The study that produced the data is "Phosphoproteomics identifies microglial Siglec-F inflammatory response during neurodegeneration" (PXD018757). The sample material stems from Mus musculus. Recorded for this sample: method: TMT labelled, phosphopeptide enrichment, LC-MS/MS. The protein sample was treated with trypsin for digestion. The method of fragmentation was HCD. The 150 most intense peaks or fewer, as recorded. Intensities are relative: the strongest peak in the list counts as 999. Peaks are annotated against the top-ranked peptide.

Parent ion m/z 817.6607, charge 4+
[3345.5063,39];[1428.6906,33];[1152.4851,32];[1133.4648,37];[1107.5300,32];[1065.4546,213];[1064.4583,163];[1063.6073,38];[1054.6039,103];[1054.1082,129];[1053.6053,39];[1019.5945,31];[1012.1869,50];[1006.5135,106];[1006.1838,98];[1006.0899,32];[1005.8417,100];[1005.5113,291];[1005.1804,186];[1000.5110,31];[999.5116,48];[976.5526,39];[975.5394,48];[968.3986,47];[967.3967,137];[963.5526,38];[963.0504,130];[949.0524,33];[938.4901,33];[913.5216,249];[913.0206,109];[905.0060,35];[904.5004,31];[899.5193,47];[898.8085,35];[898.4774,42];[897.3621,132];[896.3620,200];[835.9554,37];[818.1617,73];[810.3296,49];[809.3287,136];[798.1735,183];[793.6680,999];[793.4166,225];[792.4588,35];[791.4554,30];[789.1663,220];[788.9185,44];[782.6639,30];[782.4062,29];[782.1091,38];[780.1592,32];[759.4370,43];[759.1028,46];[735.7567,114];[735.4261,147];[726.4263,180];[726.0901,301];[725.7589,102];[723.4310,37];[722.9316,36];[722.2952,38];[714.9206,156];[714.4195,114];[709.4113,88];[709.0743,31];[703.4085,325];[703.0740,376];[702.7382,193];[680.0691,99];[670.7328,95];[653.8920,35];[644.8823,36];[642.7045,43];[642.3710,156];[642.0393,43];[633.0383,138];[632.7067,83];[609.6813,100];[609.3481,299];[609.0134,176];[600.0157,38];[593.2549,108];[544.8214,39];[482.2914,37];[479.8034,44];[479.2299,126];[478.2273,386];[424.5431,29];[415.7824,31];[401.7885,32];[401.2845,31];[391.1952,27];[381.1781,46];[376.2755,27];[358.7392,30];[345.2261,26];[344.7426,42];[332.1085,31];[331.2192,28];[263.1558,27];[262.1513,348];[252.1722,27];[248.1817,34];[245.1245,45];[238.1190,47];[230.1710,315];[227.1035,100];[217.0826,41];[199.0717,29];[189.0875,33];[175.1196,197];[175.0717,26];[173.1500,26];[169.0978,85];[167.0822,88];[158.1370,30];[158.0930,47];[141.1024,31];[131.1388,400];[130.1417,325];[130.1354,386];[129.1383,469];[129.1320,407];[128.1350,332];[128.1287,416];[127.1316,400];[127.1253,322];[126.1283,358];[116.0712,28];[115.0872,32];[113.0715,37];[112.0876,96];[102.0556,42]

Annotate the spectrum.
* 175.1196 = y1 +R
* 262.1513 = y2 +S
* 391.1952 = y3 +E
* 478.2273 = y4 +S
* 593.2549 = y5 +D
* 722.2952 = y6 +E
* 809.3287 = y7 +S
* 896.3620 = y8 +S
* 967.3967 = y9 +A
* 1064.4583 = y10 +P
* 358.7392 = b2++ +(tmt)-EK(tmt)
* 479.8034 = b4++ +LE
* 644.8823 = b7++ +TTQ
* 722.9316 = b8++ +R
* 482.2914 = b8+++
* 913.0206 = b12++
* 609.0134 = b12+++
* 642.0393 = b13+++ +V
* 158.0930 = y1-NH3
* 245.1245 = y2-NH3
* 1133.4648 = y11-H3PO4
* 714.4195 = b8-NH3++
* 791.4554 = b10-NH3++
* 904.5004 = b12-NH3++
* 1053.6053 = b15-H3PO4++
* 331.2192 = a1
* 332.1085 = int(SED)
* 381.1781 = int(PGPE)
* 102.0556 = E immonium
* 112.0876 = R-NH3 immonium
* 230.1710 = whole tag
* 126.1283 = tag reporter
* 127.1253 = tag reporter
* 127.1316 = tag reporter
* 128.1287 = tag reporter
* 128.1350 = tag reporter
* 129.1320 = tag reporter
* 129.1383 = tag reporter
* 130.1354 = tag reporter
* 130.1417 = tag reporter
* 131.1388 = tag reporter
* 263.1558 = y2 M+1
* 479.2299 = y4 M+1
* 609.3481 = b12+++ M+1
* 609.6813 = b12+++ M+2
* 714.9206 = b8-NH3++ M+1
* 723.4310 = b8++ M+1
* 810.3296 = y7 M+1
* 897.3621 = y8 M+1
* 905.0060 = b12-NH3++ M+1
* 968.3986 = y9 M+1
* 1065.4546 = y10 M+1

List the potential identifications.
1. (tmt)-EK(tmt)LETTQRPGPEVLS(ph)PASSEDSESR: secure, 99%

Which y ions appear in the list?
y1, y2, y3, y4, y5, y6, y7, y8, y9 and y10.

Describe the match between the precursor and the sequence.
Using the theoretical m/z of 817.6591, one obtains an error of +1.9 ppm.

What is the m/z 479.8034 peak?
You are looking at b4++ at m/z 479.8034, which corresponds to the first 4 residues (EKLE), charge 2+.

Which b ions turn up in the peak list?
b2, b4, b7, b8, b12 and b13.